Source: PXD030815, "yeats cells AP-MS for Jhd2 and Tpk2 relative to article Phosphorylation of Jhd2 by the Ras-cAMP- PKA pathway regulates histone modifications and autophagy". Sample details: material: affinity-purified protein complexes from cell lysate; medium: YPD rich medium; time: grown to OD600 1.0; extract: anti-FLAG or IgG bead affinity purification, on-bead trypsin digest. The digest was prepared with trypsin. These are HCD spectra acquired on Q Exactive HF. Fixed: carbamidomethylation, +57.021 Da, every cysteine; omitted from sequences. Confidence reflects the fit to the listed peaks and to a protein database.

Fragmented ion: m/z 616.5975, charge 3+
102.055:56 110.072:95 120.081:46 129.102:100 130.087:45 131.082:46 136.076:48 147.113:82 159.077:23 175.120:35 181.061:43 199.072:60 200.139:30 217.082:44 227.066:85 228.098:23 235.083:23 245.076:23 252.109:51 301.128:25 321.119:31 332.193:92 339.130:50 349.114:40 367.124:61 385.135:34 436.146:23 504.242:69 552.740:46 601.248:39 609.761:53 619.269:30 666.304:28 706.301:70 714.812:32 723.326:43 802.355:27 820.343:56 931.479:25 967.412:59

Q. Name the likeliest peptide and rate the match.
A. EDGTNINHFNSDGDGQK - 99%

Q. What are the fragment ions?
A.
- y1-H2O, 129.102
- H immonium, 110.072
- y3, 332.193
- b2-H2O, 227.066
- y1, 147.113
- y7, 706.301
- y5, 504.242
- y9, 967.412
- a1, 102.055
- y8, 820.343
- y11++, 609.761
- int. NH, 252.109
- y10++, 552.740
- F immonium, 120.081
- int. GT-CO, 131.082
- y1-NH3, 130.087
- a2, 217.082
- y13++, 723.326
- b4-H2O, 385.135
- y13-NH3++, 714.812
- y6, 619.269
- y12++, 666.304
- y15++, 802.355
- b2, 245.076
- int. GT, 159.077

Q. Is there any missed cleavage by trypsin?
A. No missed cleavages.

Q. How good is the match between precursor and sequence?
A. That is an error of -0.6 ppm, since the calculated m/z is 616.5979.

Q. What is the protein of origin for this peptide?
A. Bud neck protein 5 (BNI5, P53890), residues 291 to 307.